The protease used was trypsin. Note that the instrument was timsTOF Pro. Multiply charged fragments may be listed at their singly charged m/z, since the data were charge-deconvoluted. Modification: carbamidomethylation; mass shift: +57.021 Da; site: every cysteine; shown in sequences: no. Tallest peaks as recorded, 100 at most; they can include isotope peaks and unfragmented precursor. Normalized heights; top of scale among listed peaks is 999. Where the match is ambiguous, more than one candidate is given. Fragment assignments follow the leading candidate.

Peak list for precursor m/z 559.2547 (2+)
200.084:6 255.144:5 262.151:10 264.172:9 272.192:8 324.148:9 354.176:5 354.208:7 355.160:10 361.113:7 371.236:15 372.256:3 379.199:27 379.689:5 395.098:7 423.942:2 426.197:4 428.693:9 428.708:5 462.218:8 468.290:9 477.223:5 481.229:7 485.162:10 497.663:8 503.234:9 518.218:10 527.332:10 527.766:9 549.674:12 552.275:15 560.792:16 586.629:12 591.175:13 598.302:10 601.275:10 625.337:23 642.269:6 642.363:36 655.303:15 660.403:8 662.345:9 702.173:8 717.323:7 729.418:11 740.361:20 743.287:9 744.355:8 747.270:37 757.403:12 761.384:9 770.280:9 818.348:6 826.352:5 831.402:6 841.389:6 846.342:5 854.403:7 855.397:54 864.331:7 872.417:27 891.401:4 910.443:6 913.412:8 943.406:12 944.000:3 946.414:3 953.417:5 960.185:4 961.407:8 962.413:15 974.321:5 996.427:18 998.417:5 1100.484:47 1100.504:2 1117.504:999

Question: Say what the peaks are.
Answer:
- 371.236: y3+
- 527.332: y4+
- 264.172: y4++
- 642.363: y5+
- 757.403: y6+
- 379.199: y6++
- 872.417: y7+
- 361.113: b3+
- 591.175: b5+
- 747.270: b6+
- 846.342: b7+
- 943.406: b8+
- 255.144: y2-NH3+
- 354.208: y3-NH3+
- 625.337: y5-NH3+
- 740.361: y6-NH3+
- 854.403: y7-H2O+
- 855.397: y7-NH3+
- 1117.504: p+

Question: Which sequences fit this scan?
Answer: {"NMDDDRVPR": "high, 99%"}

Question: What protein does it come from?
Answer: Eukaryotic translation initiation factor 3 subunit A (Eif3a, P23116), residues 1112 to 1120.

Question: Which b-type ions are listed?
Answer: b3, b5, b6, b7 and b8.